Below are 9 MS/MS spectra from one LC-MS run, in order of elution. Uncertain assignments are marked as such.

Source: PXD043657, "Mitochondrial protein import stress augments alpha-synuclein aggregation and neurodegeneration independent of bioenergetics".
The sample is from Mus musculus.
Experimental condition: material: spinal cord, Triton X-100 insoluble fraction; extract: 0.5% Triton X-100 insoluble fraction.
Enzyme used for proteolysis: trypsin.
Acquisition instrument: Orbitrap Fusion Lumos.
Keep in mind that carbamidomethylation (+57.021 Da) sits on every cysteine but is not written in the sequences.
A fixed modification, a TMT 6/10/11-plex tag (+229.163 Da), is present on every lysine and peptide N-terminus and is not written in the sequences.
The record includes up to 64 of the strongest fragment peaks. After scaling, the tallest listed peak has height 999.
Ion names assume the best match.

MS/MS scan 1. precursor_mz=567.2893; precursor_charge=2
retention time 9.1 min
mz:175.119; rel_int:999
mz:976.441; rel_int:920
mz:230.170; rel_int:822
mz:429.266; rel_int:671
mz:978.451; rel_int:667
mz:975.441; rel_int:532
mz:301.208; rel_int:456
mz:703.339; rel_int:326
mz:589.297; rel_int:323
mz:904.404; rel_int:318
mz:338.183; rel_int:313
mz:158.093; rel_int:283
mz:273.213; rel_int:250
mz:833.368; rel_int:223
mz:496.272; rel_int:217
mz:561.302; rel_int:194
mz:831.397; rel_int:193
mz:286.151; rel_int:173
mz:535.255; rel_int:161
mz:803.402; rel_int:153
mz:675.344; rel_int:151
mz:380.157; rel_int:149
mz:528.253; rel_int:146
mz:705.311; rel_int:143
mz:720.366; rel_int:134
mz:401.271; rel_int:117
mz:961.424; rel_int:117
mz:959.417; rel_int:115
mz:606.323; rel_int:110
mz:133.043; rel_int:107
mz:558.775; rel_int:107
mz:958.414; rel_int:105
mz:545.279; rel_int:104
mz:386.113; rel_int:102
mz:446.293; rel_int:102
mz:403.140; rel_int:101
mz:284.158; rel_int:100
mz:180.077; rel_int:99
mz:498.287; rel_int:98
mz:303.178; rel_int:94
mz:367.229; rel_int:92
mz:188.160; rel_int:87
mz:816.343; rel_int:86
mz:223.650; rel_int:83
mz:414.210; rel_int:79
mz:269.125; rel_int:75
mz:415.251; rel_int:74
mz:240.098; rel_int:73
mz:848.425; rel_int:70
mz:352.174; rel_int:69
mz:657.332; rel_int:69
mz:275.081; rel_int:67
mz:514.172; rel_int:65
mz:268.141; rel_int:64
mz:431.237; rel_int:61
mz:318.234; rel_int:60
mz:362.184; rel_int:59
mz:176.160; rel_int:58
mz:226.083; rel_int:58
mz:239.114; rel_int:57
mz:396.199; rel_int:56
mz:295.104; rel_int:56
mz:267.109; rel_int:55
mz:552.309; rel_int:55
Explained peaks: 133.043 is imm C(cam), 158.093 is y1-NH3, 175.119 is y1, 230.170 is cleaved tag, 273.213 is a1, 275.081 is int. CN, 286.151 is y2-NH3, 301.208 is b1, 303.178 is y2, 401.271 is a2, 403.140 is int. QCN, 414.210 is y3-NH3, 429.266 is b2, 431.237 is y3, 528.253 is y4-NH3, 545.279 is y4, 558.775 is p-NH3++, 561.302 is a3, 589.297 is b3, 675.344 is a4, 703.339 is b4, 705.311 is y5, 803.402 is a5, 816.343 is y6-NH3, 831.397 is b5, 833.368 is y6
Top candidate: AQCNQQR (0.99)
Mass error: +2.7 ppm
Share of listed intensity explained: 53%
From protein: Agrin (Agrn, A2ASQ1)
Residues: 121-127
Protein's organism: Mus musculus

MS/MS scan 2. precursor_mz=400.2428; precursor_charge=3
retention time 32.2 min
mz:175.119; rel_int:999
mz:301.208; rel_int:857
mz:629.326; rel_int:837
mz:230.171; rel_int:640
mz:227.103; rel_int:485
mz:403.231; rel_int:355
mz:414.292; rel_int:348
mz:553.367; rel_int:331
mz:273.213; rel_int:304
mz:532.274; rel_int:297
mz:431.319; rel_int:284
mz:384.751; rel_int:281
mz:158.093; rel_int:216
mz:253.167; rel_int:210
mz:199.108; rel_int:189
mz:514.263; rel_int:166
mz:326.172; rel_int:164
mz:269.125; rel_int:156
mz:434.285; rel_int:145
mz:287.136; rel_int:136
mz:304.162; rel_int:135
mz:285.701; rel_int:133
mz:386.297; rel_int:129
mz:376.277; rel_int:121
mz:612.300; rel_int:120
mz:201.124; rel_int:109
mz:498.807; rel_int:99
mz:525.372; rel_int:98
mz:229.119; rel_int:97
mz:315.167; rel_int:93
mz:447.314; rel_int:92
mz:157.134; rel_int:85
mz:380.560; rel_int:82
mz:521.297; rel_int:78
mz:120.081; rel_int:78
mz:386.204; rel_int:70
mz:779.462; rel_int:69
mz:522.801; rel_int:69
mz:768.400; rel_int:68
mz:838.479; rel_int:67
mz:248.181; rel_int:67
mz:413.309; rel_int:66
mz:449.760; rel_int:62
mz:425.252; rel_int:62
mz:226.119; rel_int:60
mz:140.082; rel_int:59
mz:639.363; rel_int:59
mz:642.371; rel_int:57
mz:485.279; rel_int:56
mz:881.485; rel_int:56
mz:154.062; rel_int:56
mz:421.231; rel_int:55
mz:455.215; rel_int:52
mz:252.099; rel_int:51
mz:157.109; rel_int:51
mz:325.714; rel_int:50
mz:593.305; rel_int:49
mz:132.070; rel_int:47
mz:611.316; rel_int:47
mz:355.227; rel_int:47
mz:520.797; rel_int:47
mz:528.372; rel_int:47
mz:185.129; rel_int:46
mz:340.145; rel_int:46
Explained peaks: 157.109 is y1-H2O, 158.093 is y1-NH3, 175.119 is y1, 199.108 is int. PE-CO, 201.124 is int. EV-CO, 227.103 is int. PE, 229.119 is int. EV, 230.171 is cleaved tag, 273.213 is a1, 285.701 is b3++, 287.136 is y2-NH3, 301.208 is b1, 304.162 is y2, 315.167 is y5++, 325.714 is b4-NH3++, 326.172 is int. PEV, 386.204 is y3-NH3, 386.297 is a2, 403.231 is y3, 414.292 is b2, 449.760 is y7++, 455.215 is int. PEVE, 514.263 is y4-H2O, 532.274 is y4, 553.367 is b3-NH3, 611.316 is y5-H2O, 612.300 is y5-NH3, 629.326 is y5, 768.400 is y6-NH3, 779.462 is b5-NH3, 881.485 is y7-NH3
Top candidate: ALRPEVER (0.99)
Mass error: +2.8 ppm
Share of listed intensity explained: 72%
From protein: Dystonin (Dst, Q91ZU6)
Residues: 375-382
Protein's organism: Mus musculus

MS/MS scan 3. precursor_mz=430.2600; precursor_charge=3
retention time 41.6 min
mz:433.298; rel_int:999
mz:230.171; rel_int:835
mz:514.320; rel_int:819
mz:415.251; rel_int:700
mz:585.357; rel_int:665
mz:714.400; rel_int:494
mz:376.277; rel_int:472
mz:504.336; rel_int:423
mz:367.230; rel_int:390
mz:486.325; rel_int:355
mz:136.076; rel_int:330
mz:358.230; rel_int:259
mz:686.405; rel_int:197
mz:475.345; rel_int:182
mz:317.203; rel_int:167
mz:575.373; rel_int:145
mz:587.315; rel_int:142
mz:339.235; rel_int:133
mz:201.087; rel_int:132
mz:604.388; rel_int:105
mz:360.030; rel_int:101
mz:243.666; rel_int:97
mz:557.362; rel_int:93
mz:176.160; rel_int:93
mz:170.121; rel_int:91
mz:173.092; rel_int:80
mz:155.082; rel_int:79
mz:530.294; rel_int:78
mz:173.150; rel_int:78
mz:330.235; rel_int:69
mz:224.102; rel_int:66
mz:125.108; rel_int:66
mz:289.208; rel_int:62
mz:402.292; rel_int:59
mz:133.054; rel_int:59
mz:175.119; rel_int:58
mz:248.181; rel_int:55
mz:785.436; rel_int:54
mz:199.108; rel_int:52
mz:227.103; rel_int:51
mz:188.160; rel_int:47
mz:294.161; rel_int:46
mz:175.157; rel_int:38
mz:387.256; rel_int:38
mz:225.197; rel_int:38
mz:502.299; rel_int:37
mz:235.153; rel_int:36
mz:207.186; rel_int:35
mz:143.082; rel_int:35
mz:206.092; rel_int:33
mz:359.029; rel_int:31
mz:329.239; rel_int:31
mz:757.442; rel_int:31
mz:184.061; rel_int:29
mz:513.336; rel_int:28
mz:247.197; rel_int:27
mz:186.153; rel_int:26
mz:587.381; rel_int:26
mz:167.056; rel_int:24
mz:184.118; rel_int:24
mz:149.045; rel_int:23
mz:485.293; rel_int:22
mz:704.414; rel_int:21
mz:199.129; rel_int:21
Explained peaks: 143.082 is int. AA, 173.092 is int. AE-CO, 201.087 is int. AE, 230.171 is cleaved tag, 330.235 is a1, 358.230 is b1, 376.277 is y1, 387.256 is a2, 415.251 is b2, 433.298 is y2, 486.325 is a3, 504.336 is y3, 514.320 is b3, 557.362 is y4-H2O, 575.373 is y4, 585.357 is b4, 686.405 is y5-H2O, 704.414 is y5, 714.400 is b5, 757.442 is y6-H2O, 785.436 is b6
Top candidate: QGVAEAAGK (0.99)
Mass error: +2.3 ppm
Share of listed intensity explained: 68%
From protein: Alpha-synuclein (Snca, O55042)
Residues: 24-32
Protein's organism: Mus musculus

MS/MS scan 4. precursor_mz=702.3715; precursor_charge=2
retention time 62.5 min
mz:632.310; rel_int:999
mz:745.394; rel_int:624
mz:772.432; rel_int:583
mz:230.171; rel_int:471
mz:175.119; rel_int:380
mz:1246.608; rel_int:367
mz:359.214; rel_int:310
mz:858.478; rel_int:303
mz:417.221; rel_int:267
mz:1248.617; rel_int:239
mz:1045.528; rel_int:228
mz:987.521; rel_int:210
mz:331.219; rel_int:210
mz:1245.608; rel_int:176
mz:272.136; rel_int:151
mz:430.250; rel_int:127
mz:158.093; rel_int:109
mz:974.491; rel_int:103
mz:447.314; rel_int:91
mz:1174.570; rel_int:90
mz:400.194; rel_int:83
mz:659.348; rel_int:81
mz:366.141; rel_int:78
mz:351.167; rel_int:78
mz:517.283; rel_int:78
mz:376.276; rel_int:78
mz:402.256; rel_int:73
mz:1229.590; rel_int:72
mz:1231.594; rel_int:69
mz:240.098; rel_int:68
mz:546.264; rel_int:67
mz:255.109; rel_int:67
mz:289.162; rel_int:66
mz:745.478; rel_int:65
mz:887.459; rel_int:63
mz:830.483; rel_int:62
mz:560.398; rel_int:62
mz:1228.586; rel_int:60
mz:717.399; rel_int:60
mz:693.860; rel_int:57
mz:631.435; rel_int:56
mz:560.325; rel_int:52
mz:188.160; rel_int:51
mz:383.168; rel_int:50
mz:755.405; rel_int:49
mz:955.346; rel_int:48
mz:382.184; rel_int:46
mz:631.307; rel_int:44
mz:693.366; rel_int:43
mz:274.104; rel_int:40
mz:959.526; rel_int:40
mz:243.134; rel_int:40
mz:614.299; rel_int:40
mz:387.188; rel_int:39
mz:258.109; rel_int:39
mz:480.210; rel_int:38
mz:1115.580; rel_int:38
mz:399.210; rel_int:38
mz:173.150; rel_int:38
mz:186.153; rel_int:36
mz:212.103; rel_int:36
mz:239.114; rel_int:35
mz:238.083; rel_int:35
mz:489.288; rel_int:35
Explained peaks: 158.093 is y1-NH3, 175.119 is y1, 230.171 is cleaved tag, 240.098 is int. EQ-H2O, 243.134 is int. LE, 258.109 is int. EQ, 272.136 is y2-NH3, 274.104 is int. ASD, 289.162 is y2, 331.219 is a1, 359.214 is b1, 387.188 is int. ASDL, 399.210 is y3-H2O, 400.194 is y3-NH3, 402.256 is a2, 417.221 is y3, 430.250 is b2, 489.288 is a3, 517.283 is b3, 546.264 is y4, 614.299 is b4-H2O, 632.310 is b4, 659.348 is y5, 693.366 is p-H2O++, 693.860 is p-NH3++, 717.399 is a5, 745.394 is b5, 755.405 is y6-NH3, 772.432 is y6, 830.483 is a6, 858.478 is b6, 887.459 is y7, 959.526 is a7, 974.491 is y8, 987.521 is b7, 1045.528 is y9, 1115.580 is b8
Top candidate: EASDLLEQNR (0.99)
Mass error: +2.1 ppm
Share of listed intensity explained: 74%

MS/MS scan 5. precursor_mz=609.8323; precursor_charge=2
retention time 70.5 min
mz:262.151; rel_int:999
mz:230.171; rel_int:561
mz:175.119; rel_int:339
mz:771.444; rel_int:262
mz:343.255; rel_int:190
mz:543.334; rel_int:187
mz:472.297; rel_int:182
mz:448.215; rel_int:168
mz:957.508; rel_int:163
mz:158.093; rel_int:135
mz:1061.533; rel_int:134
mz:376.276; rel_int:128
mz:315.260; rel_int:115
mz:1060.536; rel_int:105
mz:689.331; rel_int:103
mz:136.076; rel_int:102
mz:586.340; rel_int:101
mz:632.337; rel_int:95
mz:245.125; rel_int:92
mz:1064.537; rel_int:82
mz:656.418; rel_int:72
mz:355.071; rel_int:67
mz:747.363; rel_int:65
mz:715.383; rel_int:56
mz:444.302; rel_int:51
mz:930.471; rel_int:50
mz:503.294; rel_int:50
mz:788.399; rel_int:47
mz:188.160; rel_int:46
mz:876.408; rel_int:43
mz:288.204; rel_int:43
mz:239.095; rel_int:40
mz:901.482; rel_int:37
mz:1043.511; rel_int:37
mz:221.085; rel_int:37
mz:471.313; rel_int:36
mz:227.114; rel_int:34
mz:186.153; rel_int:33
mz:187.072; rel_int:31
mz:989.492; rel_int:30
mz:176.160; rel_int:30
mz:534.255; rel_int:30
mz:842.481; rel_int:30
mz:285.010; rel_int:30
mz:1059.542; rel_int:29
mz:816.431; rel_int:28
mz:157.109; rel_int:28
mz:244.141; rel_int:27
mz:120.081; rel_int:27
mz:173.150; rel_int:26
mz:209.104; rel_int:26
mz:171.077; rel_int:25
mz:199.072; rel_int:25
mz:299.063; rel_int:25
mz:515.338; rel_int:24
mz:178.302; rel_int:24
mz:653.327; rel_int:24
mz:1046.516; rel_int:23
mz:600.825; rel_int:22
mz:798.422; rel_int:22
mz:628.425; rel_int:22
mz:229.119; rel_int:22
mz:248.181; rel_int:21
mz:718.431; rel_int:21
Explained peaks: 157.109 is y1-H2O, 158.093 is y1-NH3, 175.119 is y1, 230.171 is cleaved tag, 244.141 is y2-H2O, 245.125 is y2-NH3, 262.151 is y2, 315.260 is a1, 343.255 is b1, 444.302 is a2, 472.297 is b2, 600.825 is p-H2O++, 747.363 is y7, 842.481 is b6, 876.408 is y8, 957.508 is b7
Top candidate: LESPSVDSR (0.60); or ELSPSVDSR (0.10)
Two adjacent residues could be the other way round.
Looks chimeric with: LQDETNLR (2+, m/z 609.34): 288.204 is y2, 471.313 is b2, 503.294 is y4, 586.340 is b3, 632.337 is y5, 715.383 is b4, 816.431 is b5, 930.471 is b6

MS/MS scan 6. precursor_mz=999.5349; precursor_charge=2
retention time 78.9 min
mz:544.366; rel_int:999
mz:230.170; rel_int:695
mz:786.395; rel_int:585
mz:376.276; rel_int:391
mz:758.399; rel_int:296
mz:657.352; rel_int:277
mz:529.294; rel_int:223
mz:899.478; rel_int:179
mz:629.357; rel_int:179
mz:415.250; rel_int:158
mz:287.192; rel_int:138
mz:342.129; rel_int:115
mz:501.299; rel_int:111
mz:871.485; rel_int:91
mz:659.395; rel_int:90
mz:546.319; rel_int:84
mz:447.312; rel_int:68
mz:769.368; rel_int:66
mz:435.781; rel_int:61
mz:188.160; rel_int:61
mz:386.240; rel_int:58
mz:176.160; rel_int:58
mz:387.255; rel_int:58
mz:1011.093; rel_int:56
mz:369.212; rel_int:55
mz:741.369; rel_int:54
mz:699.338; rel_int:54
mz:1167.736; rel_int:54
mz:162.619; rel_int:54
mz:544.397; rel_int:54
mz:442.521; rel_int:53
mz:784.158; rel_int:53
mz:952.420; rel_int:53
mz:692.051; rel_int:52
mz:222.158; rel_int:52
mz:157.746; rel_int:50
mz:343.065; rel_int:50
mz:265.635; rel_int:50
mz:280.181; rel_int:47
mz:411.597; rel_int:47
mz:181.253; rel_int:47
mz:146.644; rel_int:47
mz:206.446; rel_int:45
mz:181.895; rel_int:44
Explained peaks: 230.170 is cleaved tag, 287.192 is b1, 342.129 is int. PED, 376.276 is y1, 387.255 is a2, 415.250 is b2, 447.312 is y2, 501.299 is a3, 529.294 is b3, 544.366 is y3, 629.357 is a4, 657.352 is b4, 659.395 is y4, 758.399 is a5, 769.368 is b5-NH3, 786.395 is b5, 871.485 is a6, 899.478 is b6
Top candidate: GQNQELPEDVDPAK (0.99)
Mass error: +4.1 ppm
Share of listed intensity explained: 77%
From protein: Advillin (Avil, O88398)
Residues: 767-780
Protein's organism: Mus musculus

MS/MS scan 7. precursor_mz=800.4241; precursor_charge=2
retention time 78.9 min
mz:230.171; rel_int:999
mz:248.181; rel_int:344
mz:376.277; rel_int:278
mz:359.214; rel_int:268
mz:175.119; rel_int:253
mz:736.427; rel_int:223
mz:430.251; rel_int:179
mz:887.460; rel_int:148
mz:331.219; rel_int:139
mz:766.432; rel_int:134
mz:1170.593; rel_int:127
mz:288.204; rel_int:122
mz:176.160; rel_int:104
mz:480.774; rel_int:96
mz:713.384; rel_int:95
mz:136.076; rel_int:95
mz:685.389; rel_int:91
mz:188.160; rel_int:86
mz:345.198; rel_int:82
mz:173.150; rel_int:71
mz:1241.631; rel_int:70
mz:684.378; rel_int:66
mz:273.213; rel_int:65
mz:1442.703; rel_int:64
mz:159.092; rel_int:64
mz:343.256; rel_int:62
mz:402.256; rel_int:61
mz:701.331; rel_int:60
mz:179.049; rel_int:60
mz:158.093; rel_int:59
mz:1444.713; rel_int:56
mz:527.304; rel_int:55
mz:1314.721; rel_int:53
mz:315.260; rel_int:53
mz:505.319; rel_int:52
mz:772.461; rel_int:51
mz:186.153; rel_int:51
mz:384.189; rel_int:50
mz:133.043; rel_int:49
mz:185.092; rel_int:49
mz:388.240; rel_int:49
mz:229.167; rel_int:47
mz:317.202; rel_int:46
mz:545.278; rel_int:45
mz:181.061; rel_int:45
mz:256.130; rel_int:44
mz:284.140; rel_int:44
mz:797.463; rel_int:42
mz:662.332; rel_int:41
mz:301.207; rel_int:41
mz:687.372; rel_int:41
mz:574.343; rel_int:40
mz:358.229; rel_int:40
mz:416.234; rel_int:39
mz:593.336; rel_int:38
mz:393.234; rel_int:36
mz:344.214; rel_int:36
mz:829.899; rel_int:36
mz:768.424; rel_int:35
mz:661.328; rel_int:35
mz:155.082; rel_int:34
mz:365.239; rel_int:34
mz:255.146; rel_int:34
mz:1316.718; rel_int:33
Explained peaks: 158.093 is y1-NH3, 159.092 is imm W, 175.119 is y1, 230.171 is cleaved tag, 256.130 is int. PSA, 288.204 is y2, 331.219 is a1, 359.214 is b1, 384.189 is int. PSAQ, 402.256 is a2, 430.251 is b2, 527.304 is b3, 685.389 is a4, 713.384 is b4, 887.460 is y8, 1170.593 is y10, 1241.631 is y11
Top candidate: EAPWPSAQSEIR (0.99)
Mass error: +5.1 ppm
Share of listed intensity explained: 47%
From protein: GTPase-activating protein and VPS9 domain-containing protein 1 (Gapvd1, Q6PAR5)
Residues: 1351-1362
Protein's organism: Mus musculus

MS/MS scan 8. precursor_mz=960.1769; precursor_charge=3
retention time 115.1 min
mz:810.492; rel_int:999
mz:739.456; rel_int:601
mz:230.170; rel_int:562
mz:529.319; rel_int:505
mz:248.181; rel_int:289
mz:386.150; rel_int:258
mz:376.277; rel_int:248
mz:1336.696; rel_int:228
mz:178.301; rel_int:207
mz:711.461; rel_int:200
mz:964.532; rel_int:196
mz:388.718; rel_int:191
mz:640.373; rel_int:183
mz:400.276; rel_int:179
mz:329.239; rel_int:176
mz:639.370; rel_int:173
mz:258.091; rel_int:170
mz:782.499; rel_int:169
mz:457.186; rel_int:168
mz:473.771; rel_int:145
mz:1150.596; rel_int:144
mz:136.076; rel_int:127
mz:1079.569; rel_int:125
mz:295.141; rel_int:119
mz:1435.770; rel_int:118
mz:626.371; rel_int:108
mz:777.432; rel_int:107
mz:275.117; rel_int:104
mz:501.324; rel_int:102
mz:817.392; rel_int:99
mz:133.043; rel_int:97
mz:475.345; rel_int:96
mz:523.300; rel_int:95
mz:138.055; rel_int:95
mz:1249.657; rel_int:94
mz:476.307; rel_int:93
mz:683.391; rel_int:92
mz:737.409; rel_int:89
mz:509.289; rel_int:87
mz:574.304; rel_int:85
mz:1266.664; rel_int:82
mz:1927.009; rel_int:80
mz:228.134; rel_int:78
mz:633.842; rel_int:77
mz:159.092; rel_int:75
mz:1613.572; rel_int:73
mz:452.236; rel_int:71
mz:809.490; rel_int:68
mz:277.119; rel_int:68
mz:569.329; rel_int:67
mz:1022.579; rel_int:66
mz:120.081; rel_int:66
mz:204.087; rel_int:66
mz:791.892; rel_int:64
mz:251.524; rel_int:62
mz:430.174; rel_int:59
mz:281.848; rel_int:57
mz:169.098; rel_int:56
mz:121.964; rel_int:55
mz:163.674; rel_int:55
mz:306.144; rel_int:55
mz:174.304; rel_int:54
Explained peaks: 133.043 is imm C(cam), 230.170 is cleaved tag, 329.239 is b1, 386.150 is int. PCQ, 400.276 is b2, 452.236 is y4-CH4SO, 457.186 is int. APCQ, 501.324 is a3, 529.319 is b3, 626.371 is b4, 711.461 is a5, 737.409 is y7-CH4SO, 739.456 is b5, 782.499 is a6, 810.492 is b6, 964.532 is y9-CH4SO, 1150.596 is y11-CH4SO, 1249.657 is y12-CH4SO, 1266.664 is b10, 1336.696 is y13-CH4SO, 1435.770 is y14-CH4SO
Top candidate: VAEPLAPCQALVSVADVQATLHGM(ox)R (0.90)
Mass error: +1.6 ppm
Share of listed intensity explained: 55%
From protein: Serine/threonine-protein phosphatase 6 regulatory subunit 1 (Ppp6r1, Q7TSI3)
Residues: 768-792
Protein's organism: Mus musculus

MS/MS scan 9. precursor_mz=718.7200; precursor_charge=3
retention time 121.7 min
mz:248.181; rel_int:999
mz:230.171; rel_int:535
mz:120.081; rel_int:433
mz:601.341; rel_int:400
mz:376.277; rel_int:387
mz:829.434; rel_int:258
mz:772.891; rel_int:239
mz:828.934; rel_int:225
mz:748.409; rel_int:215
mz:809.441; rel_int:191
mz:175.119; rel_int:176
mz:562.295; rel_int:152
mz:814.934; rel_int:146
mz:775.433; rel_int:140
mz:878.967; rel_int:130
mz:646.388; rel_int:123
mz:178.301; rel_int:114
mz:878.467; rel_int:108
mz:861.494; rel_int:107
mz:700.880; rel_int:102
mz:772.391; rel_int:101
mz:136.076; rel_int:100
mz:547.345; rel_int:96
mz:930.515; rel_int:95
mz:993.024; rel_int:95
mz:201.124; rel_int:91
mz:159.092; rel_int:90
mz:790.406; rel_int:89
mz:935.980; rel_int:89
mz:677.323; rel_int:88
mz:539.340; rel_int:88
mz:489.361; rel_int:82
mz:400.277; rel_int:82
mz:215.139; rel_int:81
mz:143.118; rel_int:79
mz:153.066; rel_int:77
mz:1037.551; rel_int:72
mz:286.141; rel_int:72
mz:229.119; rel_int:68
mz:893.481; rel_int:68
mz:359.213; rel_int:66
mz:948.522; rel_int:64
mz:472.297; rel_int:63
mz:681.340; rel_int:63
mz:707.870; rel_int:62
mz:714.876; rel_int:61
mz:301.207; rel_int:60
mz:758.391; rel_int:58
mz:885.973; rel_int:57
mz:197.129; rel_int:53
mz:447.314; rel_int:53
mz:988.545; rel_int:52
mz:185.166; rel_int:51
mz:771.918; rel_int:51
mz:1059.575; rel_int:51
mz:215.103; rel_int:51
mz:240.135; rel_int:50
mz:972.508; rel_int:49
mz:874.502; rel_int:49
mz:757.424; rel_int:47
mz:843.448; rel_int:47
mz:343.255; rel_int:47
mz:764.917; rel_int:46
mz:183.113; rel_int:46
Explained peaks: 120.081 is imm F, 175.119 is y1, 230.171 is cleaved tag, 359.213 is b1, 472.297 is b2, 601.341 is b3, 646.388 is y6, 748.409 is b4, 757.424 is y7-H2O, 775.433 is y7, 861.494 is b5, 874.502 is y8, 930.515 is b6-H2O, 948.522 is b6, 988.545 is y9, 1059.575 is y10
Top candidate: ELEFLSM(ox)ANVELSSLAR (0.99)
Mass error: +6.5 ppm
Share of listed intensity explained: 32%
From protein: Acidic leucine-rich nuclear phosphoprotein 32 family member E (Anp32e, P97822)
Residues: 43-59
Protein's organism: Mus musculus